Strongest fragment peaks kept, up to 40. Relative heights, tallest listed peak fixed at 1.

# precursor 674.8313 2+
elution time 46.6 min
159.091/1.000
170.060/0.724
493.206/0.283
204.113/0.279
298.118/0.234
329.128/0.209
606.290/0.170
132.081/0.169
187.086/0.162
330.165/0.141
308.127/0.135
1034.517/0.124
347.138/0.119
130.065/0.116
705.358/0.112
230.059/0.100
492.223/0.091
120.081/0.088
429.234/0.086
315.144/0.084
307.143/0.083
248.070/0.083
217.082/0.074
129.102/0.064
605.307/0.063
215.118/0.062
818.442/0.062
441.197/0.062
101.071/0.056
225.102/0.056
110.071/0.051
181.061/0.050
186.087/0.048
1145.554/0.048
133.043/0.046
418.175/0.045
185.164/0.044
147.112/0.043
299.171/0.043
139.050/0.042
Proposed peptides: {"WQSEIVIGQ(+0.98)C(+57.02)K": "fairly high, 95%"}
PTMs: deamidation on Q9 and carbamidomethylation on C10; Monoisotopic mass: 1347.6493 Da; Cleavages seen: 7 of 10; Source protein: Histidine-rich glycoprotein (Hrg, Q9ESB3); Observed mass: 1347.648 Da
Fragment annotation:
- 101.07: imm(Q)
- 129.10: y1-H2O
- 133.04: imm(C(cam))
- 147.11: y1
- 159.09: imm(W)
- 217.08: internal-SE
- 298.12: b2-NH3
- 307.14: y2
- 315.14: b2
- 330.17: internal-SEI
- 418.18: y3-H2O
- 429.23: internal-SEIV
- 493.21: y4
- 606.29: y5
- 705.36: y6
- 818.44: y7
- 1034.52: y9
- 1145.55: y10-NH3

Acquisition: Taxonomy: Mus musculus. Conditions of this sample: strain: CD1; material: plasma; extract: heparin-bound fraction; health: normal pancreas. Digestion of the proteins employed trypsin. Instrument | Q Exactive.